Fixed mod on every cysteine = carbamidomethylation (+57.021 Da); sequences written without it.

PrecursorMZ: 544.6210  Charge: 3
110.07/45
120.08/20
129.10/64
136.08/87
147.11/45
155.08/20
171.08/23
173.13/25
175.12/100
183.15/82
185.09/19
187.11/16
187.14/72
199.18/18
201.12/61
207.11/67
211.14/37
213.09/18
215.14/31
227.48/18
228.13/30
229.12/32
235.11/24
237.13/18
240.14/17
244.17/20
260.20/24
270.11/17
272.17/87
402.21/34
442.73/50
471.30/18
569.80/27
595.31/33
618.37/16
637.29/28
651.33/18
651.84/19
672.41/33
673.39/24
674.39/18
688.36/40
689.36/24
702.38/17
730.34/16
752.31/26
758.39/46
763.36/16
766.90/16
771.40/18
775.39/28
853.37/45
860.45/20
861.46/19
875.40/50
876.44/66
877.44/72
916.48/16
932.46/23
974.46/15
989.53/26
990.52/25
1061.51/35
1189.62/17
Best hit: VETLKEEEEELKR, probability 0.99
Modified residues: none
Calculated mass: 1630.8414 Da
Precursor mass error: -0.1 ppm
Intensity explained: 21%
Bonds covered: 9 of 12
Taxon: Bos taurus
Neutral mass: 1630.841 Da
Residues whose order the peaks leave open: E9-K12
Peaks accounted for:
175.12 → y1
201.12 → a2
229.12 → b2
402.21 → y6^2+
595.31 → y9^2+
651.84 → y10^2+
674.39 → y5
702.38 → y11^2+
758.39 → y12-NH3^2+
766.90 → y12^2+
932.46 → y7
1061.51 → y8
1189.62 → y9

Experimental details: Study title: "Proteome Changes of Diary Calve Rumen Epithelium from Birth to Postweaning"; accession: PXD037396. Sampled organism(s): Bos taurus. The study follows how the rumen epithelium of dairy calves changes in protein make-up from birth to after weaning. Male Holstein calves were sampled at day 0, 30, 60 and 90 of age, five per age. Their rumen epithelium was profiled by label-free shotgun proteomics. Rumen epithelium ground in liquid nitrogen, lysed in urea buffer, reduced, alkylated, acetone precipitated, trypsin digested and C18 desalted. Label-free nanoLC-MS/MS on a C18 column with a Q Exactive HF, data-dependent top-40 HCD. Recorded for this sample: strain: Holstein; material: rumen epithelium. Protein digestion was performed with trypsin. Instrument: Q Exactive HF; fragmentation: HCD.